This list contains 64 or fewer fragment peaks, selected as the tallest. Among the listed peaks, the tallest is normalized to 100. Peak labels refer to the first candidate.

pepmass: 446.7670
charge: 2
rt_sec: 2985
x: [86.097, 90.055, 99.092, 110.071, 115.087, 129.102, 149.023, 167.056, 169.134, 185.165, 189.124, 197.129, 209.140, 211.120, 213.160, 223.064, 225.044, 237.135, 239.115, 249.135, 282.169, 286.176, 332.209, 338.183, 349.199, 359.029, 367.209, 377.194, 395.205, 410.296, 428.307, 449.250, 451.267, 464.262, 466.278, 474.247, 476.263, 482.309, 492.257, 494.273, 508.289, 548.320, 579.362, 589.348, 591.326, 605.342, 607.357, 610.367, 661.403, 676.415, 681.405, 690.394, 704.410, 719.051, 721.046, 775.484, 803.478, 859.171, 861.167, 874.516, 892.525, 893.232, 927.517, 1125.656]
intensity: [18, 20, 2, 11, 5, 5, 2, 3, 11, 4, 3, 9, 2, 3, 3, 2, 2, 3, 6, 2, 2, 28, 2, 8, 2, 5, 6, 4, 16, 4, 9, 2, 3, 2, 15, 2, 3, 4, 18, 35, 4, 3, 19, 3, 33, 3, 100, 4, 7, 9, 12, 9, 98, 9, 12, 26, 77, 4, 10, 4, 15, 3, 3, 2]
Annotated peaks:
mz,ion
90.055,y1
189.124,y2
286.176,y3
395.205,b4
494.273,b5
607.357,b6
704.410,b7
803.478,b8
377.194,b4-H2O
476.263,b5-H2O
589.348,b6-H2O
129.102,a2
367.209,a4
466.278,a5
579.362,a6
676.415,a7
775.484,a8
892.525,prec
169.134,PV-CO internal
185.165,VI-CO internal
197.129,PV internal
209.140,HV-CO internal
211.120,TH-CO internal
213.160,VI internal
237.135,HV internal
239.115,TH internal
338.183,VTH internal
451.267,THVI internal
86.097,imm. L/I
110.071,imm. H
Proposed peptide: GVTHVIPVA - very high, 98%
Elemental formula: C41H69N11O11; Precursor error: +1.8 ppm; Share of listed intensity explained: 75%; Bonds covered: 5 of 8; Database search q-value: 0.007; Neutral mass: 891.519 Da; Stretches of unproven order: G1-H4

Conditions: Species sampled: Homo sapiens. Sample conditions: run type: fraction series; strain: SK-N-MC expressing HLA-A*02:01; material: cells; health: Ewing sarcoma; treatment: untreated; extract: HLA class I peptides (bb7.2 immunoprecipitation); fraction: 7. Protease treatment was omitted before the peptides were measured. Measurements were performed with Orbitrap Fusion as the instrument.